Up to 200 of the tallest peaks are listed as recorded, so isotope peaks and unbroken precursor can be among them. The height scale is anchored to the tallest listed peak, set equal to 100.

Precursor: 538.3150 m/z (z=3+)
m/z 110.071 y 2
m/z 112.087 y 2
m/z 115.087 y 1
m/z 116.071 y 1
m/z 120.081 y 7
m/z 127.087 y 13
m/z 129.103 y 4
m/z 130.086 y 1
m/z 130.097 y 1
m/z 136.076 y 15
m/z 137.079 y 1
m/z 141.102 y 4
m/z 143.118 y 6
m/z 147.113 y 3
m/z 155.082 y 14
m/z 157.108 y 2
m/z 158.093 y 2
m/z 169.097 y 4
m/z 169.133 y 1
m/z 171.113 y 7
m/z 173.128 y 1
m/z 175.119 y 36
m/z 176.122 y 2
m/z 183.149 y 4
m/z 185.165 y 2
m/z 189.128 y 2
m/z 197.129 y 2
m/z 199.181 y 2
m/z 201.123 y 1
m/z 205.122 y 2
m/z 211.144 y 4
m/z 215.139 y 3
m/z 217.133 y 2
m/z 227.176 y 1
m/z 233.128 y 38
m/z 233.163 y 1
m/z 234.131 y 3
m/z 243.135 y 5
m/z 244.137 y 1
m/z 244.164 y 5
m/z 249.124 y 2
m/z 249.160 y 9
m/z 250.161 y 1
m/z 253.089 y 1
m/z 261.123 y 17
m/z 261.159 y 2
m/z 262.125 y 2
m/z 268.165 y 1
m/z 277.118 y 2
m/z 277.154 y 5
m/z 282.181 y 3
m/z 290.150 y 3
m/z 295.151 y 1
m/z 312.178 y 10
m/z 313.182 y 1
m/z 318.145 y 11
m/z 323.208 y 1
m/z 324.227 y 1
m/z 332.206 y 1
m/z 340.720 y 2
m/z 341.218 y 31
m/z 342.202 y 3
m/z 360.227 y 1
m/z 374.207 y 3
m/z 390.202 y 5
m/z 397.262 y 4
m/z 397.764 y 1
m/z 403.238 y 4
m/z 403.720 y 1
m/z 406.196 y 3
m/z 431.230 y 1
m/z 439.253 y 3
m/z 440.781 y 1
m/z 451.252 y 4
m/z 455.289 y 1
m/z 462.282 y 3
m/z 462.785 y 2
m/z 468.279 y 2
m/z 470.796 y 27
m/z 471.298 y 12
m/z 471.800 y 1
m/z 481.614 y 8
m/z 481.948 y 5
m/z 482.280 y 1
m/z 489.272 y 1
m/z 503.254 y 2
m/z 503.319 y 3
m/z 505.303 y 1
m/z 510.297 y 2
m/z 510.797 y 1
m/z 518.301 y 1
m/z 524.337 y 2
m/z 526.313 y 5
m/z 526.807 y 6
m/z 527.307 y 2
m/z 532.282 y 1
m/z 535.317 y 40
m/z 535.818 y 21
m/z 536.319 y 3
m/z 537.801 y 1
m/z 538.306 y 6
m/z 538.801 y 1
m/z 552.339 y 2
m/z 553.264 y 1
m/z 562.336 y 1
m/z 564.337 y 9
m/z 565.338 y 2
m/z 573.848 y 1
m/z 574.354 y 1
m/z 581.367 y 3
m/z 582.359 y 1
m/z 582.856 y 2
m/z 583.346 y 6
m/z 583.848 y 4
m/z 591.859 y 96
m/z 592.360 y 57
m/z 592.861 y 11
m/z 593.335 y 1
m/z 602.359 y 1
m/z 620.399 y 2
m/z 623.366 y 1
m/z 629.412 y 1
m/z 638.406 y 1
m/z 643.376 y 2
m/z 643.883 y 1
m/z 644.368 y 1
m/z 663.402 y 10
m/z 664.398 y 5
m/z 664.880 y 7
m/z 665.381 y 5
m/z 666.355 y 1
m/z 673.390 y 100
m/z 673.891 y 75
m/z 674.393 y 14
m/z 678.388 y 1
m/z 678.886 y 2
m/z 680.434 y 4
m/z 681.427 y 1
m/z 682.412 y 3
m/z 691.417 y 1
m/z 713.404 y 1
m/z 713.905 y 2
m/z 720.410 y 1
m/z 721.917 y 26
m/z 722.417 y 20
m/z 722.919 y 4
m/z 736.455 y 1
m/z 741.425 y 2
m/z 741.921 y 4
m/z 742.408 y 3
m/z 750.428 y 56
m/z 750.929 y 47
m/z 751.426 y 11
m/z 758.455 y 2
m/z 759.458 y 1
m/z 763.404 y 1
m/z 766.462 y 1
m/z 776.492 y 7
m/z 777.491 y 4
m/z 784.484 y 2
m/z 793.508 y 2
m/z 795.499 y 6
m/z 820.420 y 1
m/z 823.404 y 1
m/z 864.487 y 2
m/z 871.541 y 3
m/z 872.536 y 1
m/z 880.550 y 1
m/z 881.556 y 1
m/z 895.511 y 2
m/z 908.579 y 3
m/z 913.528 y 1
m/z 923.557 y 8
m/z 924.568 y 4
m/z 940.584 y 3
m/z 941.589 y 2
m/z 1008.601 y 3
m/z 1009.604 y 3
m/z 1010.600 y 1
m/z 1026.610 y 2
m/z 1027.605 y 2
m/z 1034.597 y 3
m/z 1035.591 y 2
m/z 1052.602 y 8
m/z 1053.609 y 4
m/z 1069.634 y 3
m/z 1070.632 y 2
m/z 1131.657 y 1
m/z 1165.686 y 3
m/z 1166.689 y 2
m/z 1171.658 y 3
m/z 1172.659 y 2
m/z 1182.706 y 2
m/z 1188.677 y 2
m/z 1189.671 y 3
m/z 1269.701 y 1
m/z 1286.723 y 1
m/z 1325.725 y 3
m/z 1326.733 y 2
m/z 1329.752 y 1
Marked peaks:
ion	m/z
imm. H	110.071
imm. R-NH3	112.087
imm. F	120.081
internal GP-CO	127.087
imm. Y	136.076
imm. Y M+1	137.079
a(2)	143.118
internal GP	155.082
y(1)-H2O	157.108
y(1)-NH3	158.093
b(2)	171.113
y(1)	175.119
y(1) M+1	176.122
internal LE-CO	215.139
internal PY-CO	233.128
internal FL-CO	233.163
internal PY-CO M+1	234.131
internal LE	243.135
internal LE M+1	244.137
internal EF-CO	249.124
internal YL-CO	249.160
internal YL-CO M+1	250.161
internal PY	261.123
internal FL	261.159
internal PY M+1	262.125
b(3)	268.165
internal EF	277.118
internal YL	277.154
y(2)-NH3	295.151
y(2)	312.178
y(2) M+1	313.182
internal GPY	318.145
y(5)-NH3++	332.206
y(5)++	340.720
internal FLV	360.227
internal PYL	374.207
internal LEF	390.202
y(6)++	397.262
y(6)++ M+1	397.764
internal YLE	406.196
b(4)	431.230
y(3)-NH3	451.252
y(7)-NH3++	462.282
y(7)-NH3++ M+1	462.785
y(3)	468.279
y(7)++	470.796
y(7)++ M+1	471.298
y(7)++ M+2	471.800
y(11)+++	481.614
y(11)+++ M+1	481.948
y(11)+++ M+2	482.280
internal EFLV	489.272
internal PYLE	503.254
y(8)-H2O++	526.313
y(8)-NH3++	526.807
y(8)-NH3++ M+1	527.307
y(8)++	535.317
y(8)++ M+1	535.818
y(8)++ M+2	536.319
internal YLEF	553.264
y(4)-NH3	564.337
y(4)-NH3 M+1	565.338
y(4)	581.367
y(9)-H2O++	582.856
y(9)-NH3++	583.346
y(9)-NH3++ M+1	583.848
y(9)++	591.859
y(9)++ M+1	592.360
y(9)++ M+2	592.861
y(5)-NH3	663.402
y(10)-NH3++	664.880
y(10)-NH3++ M+1	665.381
y(10)++	673.390
y(10)++ M+1	673.891
y(10)++ M+2	674.393
y(5)	680.434
y(11)-NH3++	713.404
y(11)-NH3++ M+1	713.905
y(11)++	721.917
y(11)++ M+1	722.417
y(11)++ M+2	722.919
y(12)-H2O++	741.425
y(12)-NH3++	741.921
y(12)++	750.428
y(12)++ M+1	750.929
y(12)++ M+2	751.426
internal PYLEFL	763.404
y(6)-NH3	776.492
y(6)-NH3 M+1	777.491
y(6)	793.508
b(7)	820.420
y(7)-NH3	923.557
y(7)-NH3 M+1	924.568
y(7)	940.584
y(7) M+1	941.589
y(8)-NH3	1052.602
y(8)-NH3 M+1	1053.609
y(8)	1069.634
y(8) M+1	1070.632
y(9)-NH3	1165.686
y(9)-NH3 M+1	1166.689
y(9)	1182.706
What it could be:
#1 LGPYLEFLVLRHR 99%
Elemental formula: C77H121N21O17; Calculated mass: 1611.9249 Da; Mass error: -1.1 ppm; Share of listed intensity explained: 82%; Bond coverage: 12 of 12

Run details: Sample conditions: run type: standard. Dissociation method: HCD. Sample: chemically synthesised peptides.